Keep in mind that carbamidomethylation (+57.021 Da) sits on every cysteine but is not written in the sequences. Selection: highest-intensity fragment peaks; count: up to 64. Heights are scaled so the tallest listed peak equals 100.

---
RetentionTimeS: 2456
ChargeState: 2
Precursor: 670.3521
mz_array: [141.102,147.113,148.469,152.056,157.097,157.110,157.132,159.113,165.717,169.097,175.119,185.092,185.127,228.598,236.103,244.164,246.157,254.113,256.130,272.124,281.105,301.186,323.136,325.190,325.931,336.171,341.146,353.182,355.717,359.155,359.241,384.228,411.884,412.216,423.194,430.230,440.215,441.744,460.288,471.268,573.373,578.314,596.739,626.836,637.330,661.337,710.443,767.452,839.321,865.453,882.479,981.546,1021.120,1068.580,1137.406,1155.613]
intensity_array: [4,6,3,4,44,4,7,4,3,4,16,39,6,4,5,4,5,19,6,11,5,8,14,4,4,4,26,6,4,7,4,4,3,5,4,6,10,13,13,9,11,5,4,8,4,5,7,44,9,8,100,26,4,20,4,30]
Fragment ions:
175.119,y1
246.157,y2
359.241,y3
460.288,y4
573.373,y5
355.717,y6 2+
767.452,y7
384.228,y7 2+
882.479,y8
441.744,y8 2+
981.546,y9
1068.580,y10
1155.613,y11
578.314,y11 2+
626.836,y12 2+
185.092,b2
272.124,b3
359.155,b4
157.110,y1-H2O
865.453,y8-NH3
254.113,b3-H2O
341.146,b4-H2O
440.215,b5-H2O
157.097,a2
661.337,parent-H2O 2+
157.132,int. LA-CO
185.127,int. LA
Rank 1: SPSSVN(+0.98)GHITLAR (confidence 99%)
Modifications: deamidation on N6
Formula: C56H94N18O20
Monoisotopic mass: 1338.6892 Da
Error: +0.3 ppm
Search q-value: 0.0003
Source protein: Tetratricopeptide TPR_2 repeat protein (Rmet_0292, Q1LRP8)
Location: 294-306
Order not fixed by the main ion series: none

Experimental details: Sample from Cupriavidus metallidurans CH34. The enzyme used for digestion was trypsin. Instrument and fragmentation method: Orbitrap Exploris 480, HCD.